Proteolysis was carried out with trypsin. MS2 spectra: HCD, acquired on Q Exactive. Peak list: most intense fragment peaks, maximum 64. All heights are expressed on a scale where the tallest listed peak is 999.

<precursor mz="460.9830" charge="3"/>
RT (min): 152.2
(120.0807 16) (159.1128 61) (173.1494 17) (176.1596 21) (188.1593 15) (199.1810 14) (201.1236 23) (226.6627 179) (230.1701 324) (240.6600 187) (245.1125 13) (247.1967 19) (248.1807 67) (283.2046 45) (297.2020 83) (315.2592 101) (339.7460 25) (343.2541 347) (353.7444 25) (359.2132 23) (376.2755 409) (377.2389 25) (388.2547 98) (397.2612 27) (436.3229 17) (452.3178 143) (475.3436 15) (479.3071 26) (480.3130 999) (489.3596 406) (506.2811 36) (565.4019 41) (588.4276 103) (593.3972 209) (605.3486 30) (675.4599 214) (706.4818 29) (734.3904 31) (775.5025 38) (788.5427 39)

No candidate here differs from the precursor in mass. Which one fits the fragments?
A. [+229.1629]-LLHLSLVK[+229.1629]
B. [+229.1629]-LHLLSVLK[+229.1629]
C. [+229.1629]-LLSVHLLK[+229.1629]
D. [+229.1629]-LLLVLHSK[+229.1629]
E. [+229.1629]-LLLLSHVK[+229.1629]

B, i.e. [+229.1629]-LHLLSVLK[+229.1629].

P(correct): 99%
Identified fragments: 201.1236: internal-LS | 230.1701: tag ion | 240.6600: b(2)++ | 297.2020: b(3)++ | 315.2592: a(1)+ | 343.2541: b(1)+ | 353.7444: b(4)++ | 376.2755: y(1)+ | 388.2547: b(5)-H2O++ | 397.2612: b(5)++ | 452.3178: a(2)+ | 480.3130: b(2)+ | 489.3596: y(2)+ | 565.4019: a(3)+ | 588.4276: y(3)+ | 593.3972: b(3)+ | 675.4599: y(4)+ | 706.4818: b(4)+ | 775.5025: b(5)-H2O+ | 788.5427: y(5)+